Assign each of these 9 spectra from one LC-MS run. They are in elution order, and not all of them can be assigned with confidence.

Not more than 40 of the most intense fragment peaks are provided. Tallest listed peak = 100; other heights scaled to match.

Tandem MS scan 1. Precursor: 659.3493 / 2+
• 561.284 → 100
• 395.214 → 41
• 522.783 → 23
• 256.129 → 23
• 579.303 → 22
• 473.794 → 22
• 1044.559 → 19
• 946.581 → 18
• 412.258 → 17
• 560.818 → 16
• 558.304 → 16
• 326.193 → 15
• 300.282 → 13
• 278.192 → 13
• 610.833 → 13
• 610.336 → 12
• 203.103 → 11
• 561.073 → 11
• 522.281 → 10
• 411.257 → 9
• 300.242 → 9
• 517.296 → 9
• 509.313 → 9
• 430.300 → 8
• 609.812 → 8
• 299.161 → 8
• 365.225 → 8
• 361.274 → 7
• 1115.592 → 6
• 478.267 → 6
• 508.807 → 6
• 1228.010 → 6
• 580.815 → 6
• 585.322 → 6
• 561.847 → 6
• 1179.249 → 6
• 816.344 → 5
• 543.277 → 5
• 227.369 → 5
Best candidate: TTAPTEGK[+4.0251]S[+79.9663]PLK[+4.0251]
Confidence in the match: 70%
Assignments:
• 561.284 → 100 (unassigned)
• 395.214 → 41 (unassigned)
• 522.783 → 23 (y9^2+)
• 256.129 → 23 (b3-H2O)
• 579.303 → 22 (unassigned)
• 473.794 → 22 (y9-H3PO4^2+)
• 1044.559 → 19 (y9)
• 946.581 → 18 (y9-H3PO4)
• 412.258 → 17 (unassigned)
• 560.818 → 16 (unassigned)
• 558.304 → 16 (y10^2+)
• 326.193 → 15 (unassigned)
• 300.282 → 13 (unassigned)
• 278.192 → 13 (unassigned)
• 610.833 → 13 (unassigned)
• 610.336 → 12 (unassigned)
• 203.103 → 11 (b2)
• 561.073 → 11 (unassigned)
• 522.281 → 10 (unassigned)
• 411.257 → 9 (unassigned)
• 300.242 → 9 (unassigned)
• 517.296 → 9 (int PTEGK[+4.0251])
• 509.313 → 9 (y10-H3PO4^2+)
• 430.300 → 8 (y4-H3PO4)
• 609.812 → 8 (unassigned)
• 299.161 → 8 (unassigned)
• 365.225 → 8 (unassigned)
• 361.274 → 7 (y3)
• 1115.592 → 6 (y10)
• 478.267 → 6 (unassigned)
• 508.807 → 6 (unassigned)
• 1228.010 → 6 (unassigned)
• 580.815 → 6 (unassigned)
• 585.322 → 6 (unassigned)
• 561.847 → 6 (unassigned)
• 1179.249 → 6 (unassigned)
• 816.344 → 5 (unassigned)
• 543.277 → 5 (unassigned)
• 227.369 → 5 (unassigned)

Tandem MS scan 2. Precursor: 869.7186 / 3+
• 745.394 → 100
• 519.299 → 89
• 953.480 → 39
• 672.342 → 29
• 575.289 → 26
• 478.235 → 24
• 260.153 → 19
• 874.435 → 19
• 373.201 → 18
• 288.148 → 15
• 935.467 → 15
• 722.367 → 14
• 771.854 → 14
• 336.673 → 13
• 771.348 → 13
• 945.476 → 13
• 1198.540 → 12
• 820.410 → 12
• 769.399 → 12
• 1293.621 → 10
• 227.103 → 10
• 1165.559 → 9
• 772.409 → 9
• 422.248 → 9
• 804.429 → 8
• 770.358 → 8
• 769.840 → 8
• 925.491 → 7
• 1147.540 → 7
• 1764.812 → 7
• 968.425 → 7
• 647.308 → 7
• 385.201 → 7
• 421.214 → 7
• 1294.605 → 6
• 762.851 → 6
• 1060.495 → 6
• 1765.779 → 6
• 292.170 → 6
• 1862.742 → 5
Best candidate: R[+6.0201]EEGPPPPSPDGAS[+79.9663]SDAEPEPPSGR[+6.0201]
Confidence in the match: 80%
Also possible: R[+6.0201]EEGPPPPSPDGASS[+79.9663]DAEPEPPSGR[+6.0201] - 15%
Assignments, assuming the first:
• 745.394 → 100 (y7)
• 519.299 → 89 (y5)
• 953.480 → 39 (b9)
• 672.342 → 29 (b6)
• 575.289 → 26 (b5)
• 478.235 → 24 (b4)
• 260.153 → 19 (y5^2+)
• 874.435 → 19 (y8)
• 373.201 → 18 (y7^2+)
• 288.148 → 15 (b5^2+)
• 935.467 → 15 (b9-H2O)
• 722.367 → 14 (unassigned)
• 771.854 → 14 (unassigned)
• 336.673 → 13 (b6^2+)
• 771.348 → 13 (unassigned)
• 945.476 → 13 (y9)
• 1198.540 → 12 (unassigned)
• 820.410 → 12 (unassigned)
• 769.399 → 12 (b7)
• 1293.621 → 10 (b13)
• 227.103 → 10 (int EP)
• 1165.559 → 9 (b11)
• 772.409 → 9 (unassigned)
• 422.248 → 9 (y4)
• 804.429 → 8 (unassigned)
• 770.358 → 8 (unassigned)
• 769.840 → 8 (unassigned)
• 925.491 → 7 (unassigned)
• 1147.540 → 7 (y11)
• 1764.812 → 7 (unassigned)
• 968.425 → 7 (unassigned)
• 647.308 → 7 (b13^2+)
• 385.201 → 7 (b7^2+)
• 421.214 → 7 (b3)
• 1294.605 → 6 (unassigned)
• 762.851 → 6 (unassigned)
• 1060.495 → 6 (y10)
• 1765.779 → 6 (unassigned)
• 292.170 → 6 (b2)
• 1862.742 → 5 (b18)

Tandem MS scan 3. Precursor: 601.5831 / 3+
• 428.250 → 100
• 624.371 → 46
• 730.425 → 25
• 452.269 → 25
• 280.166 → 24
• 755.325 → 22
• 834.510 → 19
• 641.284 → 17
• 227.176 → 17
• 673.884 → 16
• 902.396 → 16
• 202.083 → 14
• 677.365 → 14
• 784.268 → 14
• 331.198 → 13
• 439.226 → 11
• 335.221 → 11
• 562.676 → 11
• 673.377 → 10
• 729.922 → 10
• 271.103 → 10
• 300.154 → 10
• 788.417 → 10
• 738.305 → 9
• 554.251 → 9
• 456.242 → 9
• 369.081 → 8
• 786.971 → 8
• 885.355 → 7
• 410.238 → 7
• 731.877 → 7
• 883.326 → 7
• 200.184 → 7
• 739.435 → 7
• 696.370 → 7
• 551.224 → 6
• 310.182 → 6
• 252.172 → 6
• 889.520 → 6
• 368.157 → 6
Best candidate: DHS[+79.9663]PTPSVFNSDEER[+6.0201]
Confidence in the match: 45%
Also possible: DHSPT[+79.9663]PSVFNSDEER[+6.0201] - 40%
Assignments, assuming the first:
• 428.250 → 100 (unassigned)
• 624.371 → 46 (unassigned)
• 730.425 → 25 (unassigned)
• 452.269 → 25 (unassigned)
• 280.166 → 24 (unassigned)
• 755.325 → 22 (y6)
• 834.510 → 19 (unassigned)
• 641.284 → 17 (y5)
• 227.176 → 17 (unassigned)
• 673.884 → 16 (unassigned)
• 902.396 → 16 (y7)
• 202.083 → 14 (unassigned)
• 677.365 → 14 (unassigned)
• 784.268 → 14 (b7-H2O)
• 331.198 → 13 (unassigned)
• 439.226 → 11 (y3)
• 335.221 → 11 (unassigned)
• 562.676 → 11 (unassigned)
• 673.377 → 10 (unassigned)
• 729.922 → 10 (unassigned)
• 271.103 → 10 (unassigned)
• 300.154 → 10 (unassigned)
• 788.417 → 10 (unassigned)
• 738.305 → 9 (y6-NH3)
• 554.251 → 9 (y4)
• 456.242 → 9 (unassigned)
• 369.081 → 8 (unassigned)
• 786.971 → 8 (unassigned)
• 885.355 → 7 (unassigned)
• 410.238 → 7 (unassigned)
• 731.877 → 7 (unassigned)
• 883.326 → 7 (unassigned)
• 200.184 → 7 (unassigned)
• 739.435 → 7 (unassigned)
• 696.370 → 7 (unassigned)
• 551.224 → 6 (unassigned)
• 310.182 → 6 (y2)
• 252.172 → 6 (unassigned)
• 889.520 → 6 (unassigned)
• 368.157 → 6 (unassigned)

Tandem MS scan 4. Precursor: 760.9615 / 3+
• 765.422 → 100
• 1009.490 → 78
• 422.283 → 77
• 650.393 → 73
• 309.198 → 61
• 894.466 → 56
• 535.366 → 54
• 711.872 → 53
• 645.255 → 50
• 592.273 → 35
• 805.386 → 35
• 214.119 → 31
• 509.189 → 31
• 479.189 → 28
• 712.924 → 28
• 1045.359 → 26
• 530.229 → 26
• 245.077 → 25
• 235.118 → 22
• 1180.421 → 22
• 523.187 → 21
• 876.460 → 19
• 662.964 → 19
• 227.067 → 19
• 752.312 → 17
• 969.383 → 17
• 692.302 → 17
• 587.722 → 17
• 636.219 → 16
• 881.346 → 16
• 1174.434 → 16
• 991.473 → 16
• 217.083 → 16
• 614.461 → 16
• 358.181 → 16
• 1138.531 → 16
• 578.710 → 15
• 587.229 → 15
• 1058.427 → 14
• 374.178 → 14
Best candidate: K[+4.0251]TS[+79.9663]S[+79.9663]DDESEEDEDDLLQR[+6.0201]
Confidence in the match: 20%
Also possible: K[+4.0251]TSS[+79.9663]DDES[+79.9663]EEDEDDLLQR[+6.0201] - 20%; K[+4.0251]TS[+79.9663]SDDES[+79.9663]EEDEDDLLQR[+6.0201] - 20%; K[+4.0251]T[+79.9663]SS[+79.9663]DDESEEDEDDLLQR[+6.0201] - 10%
Assignments, assuming the first:
• 765.422 → 100 (y6)
• 1009.490 → 78 (y8)
• 422.283 → 77 (y3)
• 650.393 → 73 (y5)
• 309.198 → 61 (y2)
• 894.466 → 56 (y7)
• 535.366 → 54 (y4)
• 711.872 → 53 (unassigned)
• 645.255 → 50 (unassigned)
• 592.273 → 35 (unassigned)
• 805.386 → 35 (unassigned)
• 214.119 → 31 (unassigned)
• 509.189 → 31 (unassigned)
• 479.189 → 28 (unassigned)
• 712.924 → 28 (unassigned)
• 1045.359 → 26 (b9-H3PO4)
• 530.229 → 26 (unassigned)
• 245.077 → 25 (int DE)
• 235.118 → 22 (unassigned)
• 1180.421 → 22 (unassigned)
• 523.187 → 21 (b9-H3PO4^2+)
• 876.460 → 19 (y7-H2O)
• 662.964 → 19 (unassigned)
• 227.067 → 19 (int DE-H2O)
• 752.312 → 17 (unassigned)
• 969.383 → 17 (unassigned)
• 692.302 → 17 (unassigned)
• 587.722 → 17 (unassigned)
• 636.219 → 16 (unassigned)
• 881.346 → 16 (unassigned)
• 1174.434 → 16 (unassigned)
• 991.473 → 16 (y8-H2O)
• 217.083 → 16 (int ES)
• 614.461 → 16 (unassigned)
• 358.181 → 16 (unassigned)
• 1138.531 → 16 (y9)
• 578.710 → 15 (unassigned)
• 587.229 → 15 (unassigned)
• 1058.427 → 14 (unassigned)
• 374.178 → 14 (unassigned)

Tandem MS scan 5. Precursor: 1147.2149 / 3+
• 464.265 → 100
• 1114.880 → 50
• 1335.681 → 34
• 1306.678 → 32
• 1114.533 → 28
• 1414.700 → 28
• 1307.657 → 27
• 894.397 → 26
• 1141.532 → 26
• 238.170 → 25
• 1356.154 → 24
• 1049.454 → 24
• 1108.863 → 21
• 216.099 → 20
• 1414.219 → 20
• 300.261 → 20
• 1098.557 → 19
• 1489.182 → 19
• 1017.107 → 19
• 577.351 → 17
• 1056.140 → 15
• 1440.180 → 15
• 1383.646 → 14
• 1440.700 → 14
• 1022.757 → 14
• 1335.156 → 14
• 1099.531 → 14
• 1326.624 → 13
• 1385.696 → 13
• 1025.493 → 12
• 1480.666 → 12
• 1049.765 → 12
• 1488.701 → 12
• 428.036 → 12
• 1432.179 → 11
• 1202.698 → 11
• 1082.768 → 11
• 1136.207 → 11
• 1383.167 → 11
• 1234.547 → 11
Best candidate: GLSQEGTGPPTSAGEGHS[+79.9663]R[+6.0201]TEDAAQELLLPESK[+4.0251]
Confidence in the match: 30%
Also possible: GLSQEGTGPPTS[+79.9663]AGEGHSR[+6.0201]TEDAAQELLLPESK[+4.0251] - 25%; GLSQEGTGPPTSAGEGHSR[+6.0201]T[+79.9663]EDAAQELLLPESK[+4.0251] - 20%; GLSQEGTGPPT[+79.9663]SAGEGHSR[+6.0201]TEDAAQELLLPESK[+4.0251] - 10%
Assignments, assuming the first:
• 464.265 → 100 (y4)
• 1114.880 → 50 (unassigned)
• 1335.681 → 34 (unassigned)
• 1306.678 → 32 (y25-H3PO4^2+)
• 1114.533 → 28 (unassigned)
• 1414.700 → 28 (unassigned)
• 1307.657 → 27 (unassigned)
• 894.397 → 26 (unassigned)
• 1141.532 → 26 (precursor-NH3^3+)
• 238.170 → 25 (y2)
• 1356.154 → 24 (unassigned)
• 1049.454 → 24 (unassigned)
• 1108.863 → 21 (unassigned)
• 216.099 → 20 (int SQ)
• 1414.219 → 20 (y28-H3PO4^2+)
• 300.261 → 20 (unassigned)
• 1098.557 → 19 (unassigned)
• 1489.182 → 19 (unassigned)
• 1017.107 → 19 (unassigned)
• 577.351 → 17 (y5)
• 1056.140 → 15 (unassigned)
• 1440.180 → 15 (unassigned)
• 1383.646 → 14 (unassigned)
• 1440.700 → 14 (unassigned)
• 1022.757 → 14 (unassigned)
• 1335.156 → 14 (unassigned)
• 1099.531 → 14 (unassigned)
• 1326.624 → 13 (b27-H3PO4^2+)
• 1385.696 → 13 (y27-H3PO4^2+)
• 1025.493 → 12 (b11)
• 1480.666 → 12 (unassigned)
• 1049.765 → 12 (unassigned)
• 1488.701 → 12 (b29^2+)
• 428.036 → 12 (unassigned)
• 1432.179 → 11 (unassigned)
• 1202.698 → 11 (y11)
• 1082.768 → 11 (unassigned)
• 1136.207 → 11 (unassigned)
• 1383.167 → 11 (b28-H3PO4^2+)
• 1234.547 → 11 (unassigned)

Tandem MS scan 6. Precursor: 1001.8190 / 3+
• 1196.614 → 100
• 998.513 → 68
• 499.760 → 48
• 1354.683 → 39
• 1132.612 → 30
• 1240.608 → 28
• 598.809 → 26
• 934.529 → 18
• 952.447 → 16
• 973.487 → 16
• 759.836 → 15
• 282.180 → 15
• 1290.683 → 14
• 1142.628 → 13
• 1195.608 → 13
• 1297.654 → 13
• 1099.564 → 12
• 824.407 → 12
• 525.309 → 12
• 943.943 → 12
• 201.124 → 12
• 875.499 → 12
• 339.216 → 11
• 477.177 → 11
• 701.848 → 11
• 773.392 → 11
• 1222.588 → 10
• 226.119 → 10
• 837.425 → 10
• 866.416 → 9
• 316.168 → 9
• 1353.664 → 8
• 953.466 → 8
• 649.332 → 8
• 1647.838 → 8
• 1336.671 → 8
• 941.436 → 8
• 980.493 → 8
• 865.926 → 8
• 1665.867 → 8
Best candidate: LSVGSVTS[+79.9663]R[+6.0201]PST[+79.9663]PTLGTPTPQTM[+15.9949]SVSTK[+4.0251]
Confidence in the match: 25%
Also possible: LSVGSVT[+79.9663]SR[+6.0201]PST[+79.9663]PTLGTPTPQTM[+15.9949]SVSTK[+4.0251] - 20%; LSVGSVTS[+79.9663]R[+6.0201]PS[+79.9663]TPTLGTPTPQTM[+15.9949]SVSTK[+4.0251] - 20%; LSVGSVT[+79.9663]SR[+6.0201]PS[+79.9663]TPTLGTPTPQTM[+15.9949]SVSTK[+4.0251] - 15%
Assignments, assuming the first:
• 1196.614 → 100 (y11)
• 998.513 → 68 (y9)
• 499.760 → 48 (y9^2+)
• 1354.683 → 39 (y13)
• 1132.612 → 30 (y11-CH4SO)
• 1240.608 → 28 (b12-H3PO4)
• 598.809 → 26 (y11^2+)
• 934.529 → 18 (unassigned)
• 952.447 → 16 (unassigned)
• 973.487 → 16 (b9)
• 759.836 → 15 (b14-H2O^2+)
• 282.180 → 15 (b3-H2O)
• 1290.683 → 14 (y13-CH4SO)
• 1142.628 → 13 (unassigned)
• 1195.608 → 13 (unassigned)
• 1297.654 → 13 (y12)
• 1099.564 → 12 (y10)
• 824.407 → 12 (unassigned)
• 525.309 → 12 (y5)
• 943.943 → 12 (b18-H2O^2+)
• 201.124 → 12 (b2)
• 875.499 → 12 (b9-H3PO4)
• 339.216 → 11 (y3)
• 477.177 → 11 (unassigned)
• 701.848 → 11 (unassigned)
• 773.392 → 11 (y7)
• 1222.588 → 10 (unassigned)
• 226.119 → 10 (int PQ)
• 837.425 → 10 (unassigned)
• 866.416 → 9 (unassigned)
• 316.168 → 9 (unassigned)
• 1353.664 → 8 (unassigned)
• 953.466 → 8 (unassigned)
• 649.332 → 8 (y12^2+)
• 1647.838 → 8 (y16-H2O)
• 1336.671 → 8 (y13-H2O)
• 941.436 → 8 (unassigned)
• 980.493 → 8 (y9-H2O)
• 865.926 → 8 (unassigned)
• 1665.867 → 8 (y16)

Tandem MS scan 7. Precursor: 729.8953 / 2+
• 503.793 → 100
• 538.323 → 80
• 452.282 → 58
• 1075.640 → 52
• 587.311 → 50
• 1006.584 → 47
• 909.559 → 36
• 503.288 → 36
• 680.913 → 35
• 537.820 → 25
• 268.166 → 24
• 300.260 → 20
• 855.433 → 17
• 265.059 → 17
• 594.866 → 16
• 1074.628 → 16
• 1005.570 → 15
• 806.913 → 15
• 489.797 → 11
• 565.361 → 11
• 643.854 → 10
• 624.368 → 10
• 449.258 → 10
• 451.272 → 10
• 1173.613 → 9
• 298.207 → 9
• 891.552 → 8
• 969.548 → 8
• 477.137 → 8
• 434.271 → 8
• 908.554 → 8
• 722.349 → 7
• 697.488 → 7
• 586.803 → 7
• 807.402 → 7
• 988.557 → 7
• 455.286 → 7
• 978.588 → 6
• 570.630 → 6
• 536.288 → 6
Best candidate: ATLPS[+79.9663]PDK[+4.0251]LPGFK[+4.0251]
Confidence in the match: 99%
Error: -0.7 ppm
Assignments:
• 503.793 → 100 (b10-H3PO4^2+)
• 538.323 → 80 (y10-H3PO4^2+)
• 452.282 → 58 (y4)
• 1075.640 → 52 (y10-H3PO4)
• 587.311 → 50 (y10^2+)
• 1006.584 → 47 (b10-H3PO4)
• 909.559 → 36 (y8)
• 503.288 → 36 (unassigned)
• 680.913 → 35 (precursor-H3PO4^2+)
• 537.820 → 25 (unassigned)
• 268.166 → 24 (b3-H2O)
• 300.260 → 20 (unassigned)
• 855.433 → 17 (unassigned)
• 265.059 → 17 (int PS[+79.9663])
• 594.866 → 16 (y11-H3PO4^2+)
• 1074.628 → 16 (unassigned)
• 1005.570 → 15 (unassigned)
• 806.913 → 15 (unassigned)
• 489.797 → 11 (y9-H3PO4^2+)
• 565.361 → 11 (y5)
• 643.854 → 10 (y11^2+)
• 624.368 → 10 (unassigned)
• 449.258 → 10 (unassigned)
• 451.272 → 10 (unassigned)
• 1173.613 → 9 (y10)
• 298.207 → 9 (y2)
• 891.552 → 8 (y8-H2O)
• 969.548 → 8 (unassigned)
• 477.137 → 8 (int PS[+79.9663]PD)
• 434.271 → 8 (y4-H2O)
• 908.554 → 8 (unassigned)
• 722.349 → 7 (unassigned)
• 697.488 → 7 (y6)
• 586.803 → 7 (unassigned)
• 807.402 → 7 (unassigned)
• 988.557 → 7 (unassigned)
• 455.286 → 7 (y8^2+)
• 978.588 → 6 (y9-H3PO4)
• 570.630 → 6 (unassigned)
• 536.288 → 6 (unassigned)

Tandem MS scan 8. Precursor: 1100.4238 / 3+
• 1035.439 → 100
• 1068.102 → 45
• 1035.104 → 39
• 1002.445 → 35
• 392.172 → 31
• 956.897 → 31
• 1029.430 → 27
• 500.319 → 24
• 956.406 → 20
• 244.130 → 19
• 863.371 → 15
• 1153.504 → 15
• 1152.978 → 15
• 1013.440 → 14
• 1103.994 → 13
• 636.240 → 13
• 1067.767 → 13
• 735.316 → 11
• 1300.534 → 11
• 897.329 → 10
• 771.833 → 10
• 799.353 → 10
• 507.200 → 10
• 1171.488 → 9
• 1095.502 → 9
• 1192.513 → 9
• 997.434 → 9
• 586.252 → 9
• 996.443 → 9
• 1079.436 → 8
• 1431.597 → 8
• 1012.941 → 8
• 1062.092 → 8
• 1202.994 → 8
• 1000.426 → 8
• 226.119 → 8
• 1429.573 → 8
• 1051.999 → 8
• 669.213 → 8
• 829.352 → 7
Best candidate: KDS[+79.9663]EEEVS[+79.9663]LLGS[+79.9663]QDIEEGNHQVEDGC[+57.0215]R
Confidence in the match: 95%
Error: +2.5 ppm
Assignments:
• 1035.439 → 100 (unassigned)
• 1068.102 → 45 (precursor-H3PO4^3+ 13C)
• 1035.104 → 39 (unassigned)
• 1002.445 → 35 (unassigned)
• 392.172 → 31 (y3)
• 956.897 → 31 (unassigned)
• 1029.430 → 27 (unassigned)
• 500.319 → 24 (unassigned)
• 956.406 → 20 (y17-H3PO4^2+)
• 244.130 → 19 (b2)
• 863.371 → 15 (y7)
• 1153.504 → 15 (unassigned)
• 1152.978 → 15 (y20-H3PO4^2+)
• 1013.440 → 14 (y18-H3PO4^2+ 13C)
• 1103.994 → 13 (unassigned)
• 636.240 → 13 (y5)
• 1067.767 → 13 (precursor-H3PO4^3+)
• 735.316 → 11 (y6)
• 1300.534 → 11 (y11)
• 897.329 → 10 (b7)
• 771.833 → 10 (y13^2+)
• 799.353 → 10 (b7-H3PO4)
• 507.200 → 10 (y4)
• 1171.488 → 9 (y10)
• 1095.502 → 9 (unassigned)
• 1192.513 → 9 (b10-H3PO4)
• 997.434 → 9 (unassigned)
• 586.252 → 9 (y10^2+)
• 996.443 → 9 (unassigned)
• 1079.436 → 8 (b9-H3PO4)
• 1431.597 → 8 (unassigned)
• 1012.941 → 8 (y18-H3PO4^2+)
• 1062.092 → 8 (unassigned)
• 1202.994 → 8 (unassigned)
• 1000.426 → 8 (y8)
• 226.119 → 8 (b2-H2O)
• 1429.573 → 8 (y12)
• 1051.999 → 8 (unassigned)
• 669.213 → 8 (b5)
• 829.352 → 7 (y14^2+)

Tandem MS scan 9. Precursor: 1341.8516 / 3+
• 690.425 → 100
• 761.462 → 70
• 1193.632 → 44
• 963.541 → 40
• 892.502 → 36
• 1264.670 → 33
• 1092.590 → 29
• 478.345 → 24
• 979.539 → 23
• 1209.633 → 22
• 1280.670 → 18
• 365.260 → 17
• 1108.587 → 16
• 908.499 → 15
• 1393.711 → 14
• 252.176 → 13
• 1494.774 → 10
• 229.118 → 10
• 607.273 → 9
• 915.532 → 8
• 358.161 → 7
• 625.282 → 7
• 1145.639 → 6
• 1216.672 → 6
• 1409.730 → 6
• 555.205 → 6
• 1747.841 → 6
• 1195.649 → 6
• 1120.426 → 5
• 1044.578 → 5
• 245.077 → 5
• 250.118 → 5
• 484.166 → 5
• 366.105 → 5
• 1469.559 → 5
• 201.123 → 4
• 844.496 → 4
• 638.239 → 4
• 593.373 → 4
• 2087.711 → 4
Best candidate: IDEPST[+79.9663]PYHSM[+15.9949]MGDDEDAC[+57.0215]S[+79.9663]DTEATEAMAPDILAR[+6.0201]
Confidence in the match: 25%
Also possible: IDEPS[+79.9663]TPYHSM[+15.9949]MGDDEDAC[+57.0215]S[+79.9663]DTEATEAMAPDILAR[+6.0201] - 15%; IDEPST[+79.9663]PYHS[+79.9663]M[+15.9949]MGDDEDAC[+57.0215]SDTEATEAMAPDILAR[+6.0201] - 15%; IDEPS[+79.9663]TPYHS[+79.9663]M[+15.9949]MGDDEDAC[+57.0215]SDTEATEAMAPDILAR[+6.0201] - 10%
Assignments, assuming the first:
• 690.425 → 100 (y6)
• 761.462 → 70 (y7)
• 1193.632 → 44 (y11)
• 963.541 → 40 (y9)
• 892.502 → 36 (y8)
• 1264.670 → 33 (y12)
• 1092.590 → 29 (y10)
• 478.345 → 24 (y4)
• 979.539 → 23 (unassigned)
• 1209.633 → 22 (unassigned)
• 1280.670 → 18 (unassigned)
• 365.260 → 17 (y3)
• 1108.587 → 16 (unassigned)
• 908.499 → 15 (unassigned)
• 1393.711 → 14 (y13)
• 252.176 → 13 (y2)
• 1494.774 → 10 (unassigned)
• 229.118 → 10 (b2)
• 607.273 → 9 (unassigned)
• 915.532 → 8 (unassigned)
• 358.161 → 7 (b3)
• 625.282 → 7 (b6-H3PO4)
• 1145.639 → 6 (unassigned)
• 1216.672 → 6 (unassigned)
• 1409.730 → 6 (unassigned)
• 555.205 → 6 (unassigned)
• 1747.841 → 6 (unassigned)
• 1195.649 → 6 (unassigned)
• 1120.426 → 5 (b9)
• 1044.578 → 5 (unassigned)
• 245.077 → 5 (int DE)
• 250.118 → 5 (unassigned)
• 484.166 → 5 (unassigned)
• 366.105 → 5 (int PST[+79.9663])
• 1469.559 → 5 (unassigned)
• 201.123 → 4 (a2)
• 844.496 → 4 (unassigned)
• 638.239 → 4 (unassigned)
• 593.373 → 4 (y5)
• 2087.711 → 4 (b18)

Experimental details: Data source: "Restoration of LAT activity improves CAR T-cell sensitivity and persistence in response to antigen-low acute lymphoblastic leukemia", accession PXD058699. Biological source: Homo sapiens. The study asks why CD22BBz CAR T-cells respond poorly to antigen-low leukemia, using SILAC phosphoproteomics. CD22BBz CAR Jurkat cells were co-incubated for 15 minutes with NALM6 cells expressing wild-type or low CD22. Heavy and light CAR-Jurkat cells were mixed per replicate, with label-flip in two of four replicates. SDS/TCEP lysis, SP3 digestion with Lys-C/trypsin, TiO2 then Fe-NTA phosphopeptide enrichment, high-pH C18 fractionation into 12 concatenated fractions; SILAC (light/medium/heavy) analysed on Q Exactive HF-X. Digestion was done with trypsin. Setup: Q Exactive HF-X, HCD.